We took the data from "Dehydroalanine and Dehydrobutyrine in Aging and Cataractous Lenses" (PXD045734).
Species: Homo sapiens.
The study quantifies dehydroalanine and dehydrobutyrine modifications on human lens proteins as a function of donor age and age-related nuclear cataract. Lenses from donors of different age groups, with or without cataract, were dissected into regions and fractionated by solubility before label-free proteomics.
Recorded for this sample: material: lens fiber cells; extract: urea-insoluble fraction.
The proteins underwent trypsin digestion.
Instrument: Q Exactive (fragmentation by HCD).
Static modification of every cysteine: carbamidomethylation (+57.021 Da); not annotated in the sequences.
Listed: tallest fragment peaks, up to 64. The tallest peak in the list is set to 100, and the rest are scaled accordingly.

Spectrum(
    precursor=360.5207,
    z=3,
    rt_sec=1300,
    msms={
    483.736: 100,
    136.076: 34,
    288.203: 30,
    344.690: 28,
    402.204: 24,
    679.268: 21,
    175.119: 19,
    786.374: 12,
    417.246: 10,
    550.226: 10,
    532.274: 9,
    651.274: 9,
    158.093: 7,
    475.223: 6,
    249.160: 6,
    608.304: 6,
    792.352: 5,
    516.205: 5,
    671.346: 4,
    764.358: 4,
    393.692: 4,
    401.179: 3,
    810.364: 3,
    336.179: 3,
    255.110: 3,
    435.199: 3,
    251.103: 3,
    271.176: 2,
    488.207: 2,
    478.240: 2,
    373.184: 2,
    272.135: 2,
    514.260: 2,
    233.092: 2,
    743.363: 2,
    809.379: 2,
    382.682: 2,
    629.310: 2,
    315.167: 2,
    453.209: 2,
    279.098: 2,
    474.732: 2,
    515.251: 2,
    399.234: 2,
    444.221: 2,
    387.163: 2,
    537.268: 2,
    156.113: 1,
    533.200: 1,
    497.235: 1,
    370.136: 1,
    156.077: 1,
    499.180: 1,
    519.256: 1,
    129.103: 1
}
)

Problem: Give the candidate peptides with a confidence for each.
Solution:
#1 IYDRDELR - 99%

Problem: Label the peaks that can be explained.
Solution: {"y(1)": 175.12, "y(2)": 288.20, "y(3)": 417.25, "y(4)": 532.27, "y(5)++": 344.69, "y(6)++": 402.20, "y(7)++": 483.74, "b(6)": 792.35, "y(1)-NH3": 158.09, "y(2)-NH3": 271.18, "y(3)-H2O": 399.23, "y(4)-H2O": 514.26, "y(4)-NH3": 515.25, "y(5)-NH3": 671.35, "y(5)-NH3++": 336.18, "y(6)-NH3": 786.37, "y(6)-NH3++": 393.69, "y(7)-H2O++": 474.73, "y(7)-NH3++": 475.22, "b(7)-H2O++": 444.22, "a(2)": 249.16, "a(6)": 764.36, "YD-CO internal": 251.10, "DR internal": 272.14, "YD internal": 279.10, "DRD internal": 387.16, "RDE internal": 401.18, "YDR internal": 435.20, "DRDE internal": 516.21, "YDRD internal": 550.23, "Imm-Y": 136.08}

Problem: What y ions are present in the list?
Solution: y1, y2, y3, y4, y5, y6 and y7.